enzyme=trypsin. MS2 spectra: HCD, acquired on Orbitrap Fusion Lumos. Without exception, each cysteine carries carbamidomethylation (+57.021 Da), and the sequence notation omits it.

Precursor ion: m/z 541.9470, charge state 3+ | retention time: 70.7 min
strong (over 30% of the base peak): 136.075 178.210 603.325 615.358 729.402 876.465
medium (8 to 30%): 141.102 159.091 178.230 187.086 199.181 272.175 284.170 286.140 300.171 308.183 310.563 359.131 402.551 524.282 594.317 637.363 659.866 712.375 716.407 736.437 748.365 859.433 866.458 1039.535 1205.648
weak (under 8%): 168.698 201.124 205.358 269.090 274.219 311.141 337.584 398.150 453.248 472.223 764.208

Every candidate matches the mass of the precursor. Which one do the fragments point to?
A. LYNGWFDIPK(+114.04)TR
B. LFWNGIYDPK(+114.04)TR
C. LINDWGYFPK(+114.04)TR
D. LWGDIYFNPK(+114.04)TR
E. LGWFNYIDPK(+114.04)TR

LWGDIYFNPK(+114.04)TR, candidate D. In terms of matched b and y ions, the counts are 2 for A, 2 for B, 2 for C, 8 for D and 2 for E.

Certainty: secure
Peak assignments: 615.358 y4, 308.183 y4²⁺, 729.402 y5, 876.465 y6, 1039.535 y7, 300.171 b2, 472.223 b4, 748.365 b6, 712.375 y5-NH3, 272.175 a2, 286.140 int. GDI, 136.075 imm(Y), 159.091 imm(W)